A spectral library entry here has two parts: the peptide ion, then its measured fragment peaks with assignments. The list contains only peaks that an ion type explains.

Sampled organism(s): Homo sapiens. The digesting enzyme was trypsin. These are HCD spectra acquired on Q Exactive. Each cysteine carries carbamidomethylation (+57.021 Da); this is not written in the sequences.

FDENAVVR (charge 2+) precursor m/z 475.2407
[102.055, 44] = immonium E
[120.081, 1000] = immonium F
[158.092, 32] = y(1)-NH3
[175.119, 250] = y(1)
[217.082, 26] = internal-DE-CO
[235.108, 209] = a(2)
[245.077, 43] = internal-DE
[257.161, 41] = y(2)-NH3
[263.102, 195] = b(2)
[274.187, 110] = y(2)
[356.230, 25] = y(3)-NH3
[373.255, 130] = y(3)
[430.158, 32] = internal-DENA
[444.292, 156] = y(4)
[541.309, 35] = y(5)-NH3
[558.335, 264] = y(5)
[669.367, 68] = y(6)-H2O
[670.354, 51] = y(6)-NH3
[687.377, 471] = y(6)
[784.396, 28] = y(7)-H2O
[785.378, 57] = y(7)-NH3
[802.404, 498] = y(7)
Confidence: 0.99

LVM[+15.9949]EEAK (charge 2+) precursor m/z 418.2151
[129.102, 1000] = y(1)-H2O
[130.086, 307] = y(1)-NH3
[147.113, 382] = y(1)
[185.165, 901] = a(2)
[200.139, 62] = y(2)-H2O
[213.160, 147] = b(2)
[218.150, 278] = y(2)
[329.181, 99] = y(3)-H2O
[329.674, 77] = y(6)-CH4SO++
[347.193, 93] = y(3)
[361.673, 98] = y(6)++
[458.225, 59] = y(4)-H2O
[476.234, 148] = y(4)
[559.271, 614] = y(5)-CH4SO
[623.269, 922] = y(5)
[658.340, 261] = y(6)-CH4SO
[722.336, 374] = y(6)
Confidence: 0.99

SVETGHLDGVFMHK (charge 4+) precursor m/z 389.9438
[102.055, 81] = immonium E
[110.071, 334] = immonium H
[120.081, 356] = immonium F
[129.102, 256] = y(1)-H2O
[130.086, 83] = y(1)-NH3
[147.113, 129] = y(1)
[159.113, 1000] = a(2)
[187.108, 107] = b(2)
[266.161, 119] = y(2)-H2O
[281.644, 95] = y(4)++
[284.171, 228] = y(2)
[296.135, 42] = internal-TGH
[415.211, 131] = y(3)
[416.175, 106] = internal-FMH
[423.198, 35] = internal-GHLD
[542.272, 27] = y(9)++
[562.280, 271] = y(4)
[718.368, 40] = y(6)
[833.397, 57] = y(7)
[946.480, 44] = y(8)
Confidence: 0.99

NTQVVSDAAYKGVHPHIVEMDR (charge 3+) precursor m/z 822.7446
[101.071, 371] = immonium Q
[110.071, 44] = immonium H
[143.081, 54] = internal-AA
[175.119, 228] = y(1)
[188.103, 143] = a(2)
[198.087, 78] = b(2)-H2O
[200.139, 76] = internal-QV-CO
[216.098, 186] = b(2)
[228.134, 92] = internal-QV
[230.113, 81] = internal-TQ
[235.119, 57] = internal-HP
[326.146, 154] = b(3)-H2O
[327.129, 84] = b(3)-NH3
[329.181, 42] = internal-TQV
[344.156, 369] = b(3)
[345.140, 58] = internal-SDAA
[421.186, 58] = y(3)
[425.213, 58] = b(4)-H2O
[426.196, 56] = b(4)-NH3
[443.224, 325] = b(4)
[498.749, 153] = y(8)++
[542.293, 50] = b(5)
[550.226, 46] = y(4)
[558.271, 44] = y(9)-H2O++
[645.324, 69] = y(11)++
[649.296, 123] = y(5)
[709.371, 142] = y(12)++
[762.380, 104] = y(6)
[790.903, 154] = y(13)++
[817.072, 100] = prec-NH3+++
[826.420, 127] = y(14)++
[861.939, 313] = y(15)++
[899.439, 78] = y(7)
[919.452, 219] = y(16)++
[953.961, 49] = y(17)-H2O++
[962.968, 808] = y(17)++
[996.491, 687] = y(8)
[1003.496, 84] = y(18)-H2O++
[1012.502, 1000] = y(18)++
[1053.030, 47] = y(19)-H2O++
[1062.036, 521] = y(19)++
[1117.554, 148] = y(20)-NH3++
[1126.065, 148] = y(20)++
[1133.549, 310] = y(9)
[1232.623, 50] = y(10)
[1289.639, 309] = y(11)
[1417.734, 88] = y(12)
[1580.798, 43] = y(13)
Confidence: 0.99

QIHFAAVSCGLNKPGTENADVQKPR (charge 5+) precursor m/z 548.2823
[110.071, 133] = immonium H
[120.081, 350] = immonium F
[133.043, 315] = immonium C(cam)
[143.118, 290] = internal-AV-CO
[171.113, 119] = internal-AV
[175.119, 213] = y(1)
[218.059, 112] = internal-CG
[228.134, 107] = internal-LN
[243.145, 221] = internal-NK
[248.069, 195] = internal-SC
[272.171, 497] = y(2)
[305.091, 154] = internal-SCG
[314.201, 108] = y(5)++
[315.129, 180] = internal-ENA
[361.196, 124] = b(3)-H2O
[379.208, 164] = b(3)
[400.266, 231] = y(3)
[427.208, 105] = internal-HFAA
[509.249, 155] = b(4)-NH3
[526.278, 123] = b(4)
[528.324, 339] = y(4)
[575.306, 359] = y(16)+++
[579.303, 148] = y(10)++
[580.286, 292] = b(5)-NH3
[597.313, 198] = b(5)
[607.810, 103] = y(11)++
[627.391, 305] = y(5)
[628.649, 267] = y(17)+++
[647.825, 188] = y(12)-NH3++
[650.338, 189] = b(6)-H2O
[651.323, 307] = b(6)-NH3
[656.334, 1000] = y(12)++
[657.661, 182] = y(18)+++
[668.350, 834] = b(6)
[720.383, 219] = y(13)++
[742.418, 374] = y(6)
[767.418, 215] = b(7)
[777.405, 191] = y(14)++
[813.456, 173] = y(7)
[854.444, 122] = b(8)
[862.455, 294] = y(16)++
[927.499, 163] = y(8)
[1311.663, 320] = y(12)
Confidence: 0.99

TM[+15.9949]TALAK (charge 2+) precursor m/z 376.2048
[129.102, 1000] = y(1)-H2O
[130.086, 558] = y(1)-NH3
[147.113, 856] = y(1)
[185.092, 193] = b(2)-CH4SO
[200.139, 78] = y(2)-H2O
[201.124, 79] = y(2)-NH3
[218.150, 502] = y(2)
[231.079, 63] = b(2)-H2O
[249.090, 203] = b(2)
[286.176, 243] = internal-TAL
[331.234, 211] = y(3)
[344.205, 115] = prec-CH4SO++
[357.212, 82] = internal-TALA
[367.199, 71] = prec-H2O++
[402.270, 266] = y(4)
[403.164, 89] = b(4)-H2O
[421.173, 65] = b(4)
[485.308, 145] = y(5)-H2O
[503.318, 697] = y(5)
[586.355, 226] = y(6)-CH4SO
[650.352, 189] = y(6)
Confidence: 0.99